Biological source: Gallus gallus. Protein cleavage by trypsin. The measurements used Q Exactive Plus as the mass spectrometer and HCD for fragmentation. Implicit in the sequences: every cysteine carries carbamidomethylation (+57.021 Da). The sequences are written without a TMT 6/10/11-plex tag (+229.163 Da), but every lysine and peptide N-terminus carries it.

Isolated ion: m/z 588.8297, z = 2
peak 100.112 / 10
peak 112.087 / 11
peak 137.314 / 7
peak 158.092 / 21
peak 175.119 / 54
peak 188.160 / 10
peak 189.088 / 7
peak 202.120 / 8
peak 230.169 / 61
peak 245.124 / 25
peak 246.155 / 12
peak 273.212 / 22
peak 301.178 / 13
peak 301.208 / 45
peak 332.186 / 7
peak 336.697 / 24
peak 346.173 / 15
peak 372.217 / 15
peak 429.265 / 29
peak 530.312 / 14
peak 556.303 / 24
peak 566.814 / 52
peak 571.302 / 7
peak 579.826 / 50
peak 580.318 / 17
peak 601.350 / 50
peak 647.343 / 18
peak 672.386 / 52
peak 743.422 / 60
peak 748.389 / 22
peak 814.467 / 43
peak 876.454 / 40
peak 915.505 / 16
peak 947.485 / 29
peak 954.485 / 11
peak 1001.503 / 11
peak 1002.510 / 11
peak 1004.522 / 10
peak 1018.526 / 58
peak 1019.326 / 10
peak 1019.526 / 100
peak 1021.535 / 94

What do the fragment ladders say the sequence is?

The precursor has m/z 588.8297 and charge 2+, which gives a neutral mass of 1175.645 Da.

y ions read from the C-terminal end; the starting point is water plus a proton (19.018):
y1 175.119: +156.101 = R
y? 647.343: +472.224 = a stretch of undetermined residues
y? 748.389: +101.046 = T
y? 876.454: +128.065 = Q
Going from the last y ion to the whole peptide (MH+): 300.20 = A with the terminal +229.16

b series read N-terminus first; origin at a proton (1.007):
b1 301.208: +300.201 = A with the terminal +229.16
b2 429.265: +128.057 = Q
b3 530.312: +101.047 = T
b4 601.350: +71.038 = A
b5 672.386: +71.036 = A
b6 743.422: +71.036 = A
b7 814.467: +71.045 = A
b8 915.505: +101.038 = T
Subtracting water and the last b ion from MH+: 243.14 = tentatively R + S, order unknown

Joining the ladders at b 915.505 and y 175.119: 87.04 = S

With a calculated mass of 1175.646 Da, AQTAAAATSR is the matched peptide.

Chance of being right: 99%
Labelled peaks:
112.087	immonium R-NH3
158.092	y_1-NH3
175.119	y_1
189.088	int. TS
230.169	intact tag
245.124	y_2-NH3
273.212	a_1
301.208	b_1
346.173	y_3-NH3
429.265	b_2
530.312	b_3
579.826	precursor-H2O 2+
580.318	precursor-NH3 2+
601.350	b_4
647.343	y_7
672.386	b_5
743.422	b_6
748.389	y_8
814.467	b_7
876.454	y_9
915.505	b_8